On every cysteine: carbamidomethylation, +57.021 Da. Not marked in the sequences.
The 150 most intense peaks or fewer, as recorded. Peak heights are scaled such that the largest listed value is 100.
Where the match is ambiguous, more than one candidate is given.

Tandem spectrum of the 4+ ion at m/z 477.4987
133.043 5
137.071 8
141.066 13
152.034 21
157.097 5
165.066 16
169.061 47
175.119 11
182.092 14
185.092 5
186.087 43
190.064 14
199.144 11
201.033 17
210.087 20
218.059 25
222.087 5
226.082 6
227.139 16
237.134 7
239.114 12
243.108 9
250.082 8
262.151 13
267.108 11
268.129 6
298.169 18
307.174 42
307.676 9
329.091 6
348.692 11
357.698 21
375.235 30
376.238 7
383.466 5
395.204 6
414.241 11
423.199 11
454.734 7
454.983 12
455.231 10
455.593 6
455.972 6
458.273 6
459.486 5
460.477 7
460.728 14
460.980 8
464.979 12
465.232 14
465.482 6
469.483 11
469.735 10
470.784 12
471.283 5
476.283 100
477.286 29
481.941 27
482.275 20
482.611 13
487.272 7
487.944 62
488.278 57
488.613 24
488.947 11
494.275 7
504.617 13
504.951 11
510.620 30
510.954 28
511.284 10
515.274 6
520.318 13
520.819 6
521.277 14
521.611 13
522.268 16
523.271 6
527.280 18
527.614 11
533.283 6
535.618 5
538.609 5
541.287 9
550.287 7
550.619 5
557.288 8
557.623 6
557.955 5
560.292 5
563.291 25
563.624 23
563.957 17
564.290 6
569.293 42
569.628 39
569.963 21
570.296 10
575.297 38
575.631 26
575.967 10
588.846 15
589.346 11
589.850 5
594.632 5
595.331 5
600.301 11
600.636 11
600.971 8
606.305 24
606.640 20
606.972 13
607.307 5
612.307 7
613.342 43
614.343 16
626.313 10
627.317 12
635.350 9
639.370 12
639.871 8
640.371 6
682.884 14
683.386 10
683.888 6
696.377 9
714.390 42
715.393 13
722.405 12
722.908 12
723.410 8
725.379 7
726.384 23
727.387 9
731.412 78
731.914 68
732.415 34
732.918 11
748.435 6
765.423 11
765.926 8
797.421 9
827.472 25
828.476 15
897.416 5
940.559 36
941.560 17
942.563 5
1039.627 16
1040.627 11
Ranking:
1) (carb)-GQGCPSTHVLLTHTISR (90%)
PTMs: carbamylation on the N-terminus
Formula: C79H131N27O26S
Calculated mass: 1905.9479 Da
Backbone bonds with an ion: 14 of 16
Source protein: Tumor necrosis factor (TNF, P01375)
Location: 142-158
Stretches of unproven order: G1-Q2, H13-T14
Fragment matches:
175.119,y1
262.151,y2
375.235,y3
613.342,y5
307.174,y5(2+)
714.390,y6
357.698,y6(2+)
827.472,y7
414.241,y7(2+)
940.559,y8
470.784,y8(2+)
1039.627,y9
520.318,y9(2+)
588.846,y10(2+)
639.370,y11(2+)
682.884,y12(2+)
455.593,y12(3+)
731.412,y13(2+)
487.944,y13(3+)
541.287,y14(3+)
560.292,y15(3+)
458.273,y4-18
595.331,y5-18
298.169,y5-18(2+)
696.377,y6-18
348.692,y6-18(2+)
722.405,y13-18(2+)
423.199,int PSTH
522.268,int PSTHV
635.350,int PSTHVL
133.043,imm(C(cam))
307.676,y5(2+) M+1
376.238,y3 M+1
471.283,y8(2+) M+1
488.278,y13(3+) M+1
488.613,y13(3+) M+2
488.947,y13(3+) M+3
520.819,y9(2+) M+1
523.271,int PSTHV M+1
589.346,y10(2+) M+1
589.850,y10(2+) M+2
614.343,y5 M+1
639.871,y11(2+) M+1
640.371,y11(2+) M+2
683.386,y12(2+) M+1
683.888,y12(2+) M+2
715.393,y6 M+1
722.908,y13-18(2+) M+1
723.410,y13-18(2+) M+2
731.914,y13(2+) M+1
732.415,y13(2+) M+2
732.918,y13(2+) M+3
828.476,y7 M+1
941.560,y8 M+1
942.563,y8 M+2
1040.627,y9 M+1

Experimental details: Taxonomy: Homo sapiens. Experimental condition: strain: A549; material: cells; treatment: TNF-alpha; extract: FLAG-TNF receptor complex pull-down, in-gel digestion; method: SILAC labelling; fraction: 8. Protease: trypsin. Fragmentation mode: HCD.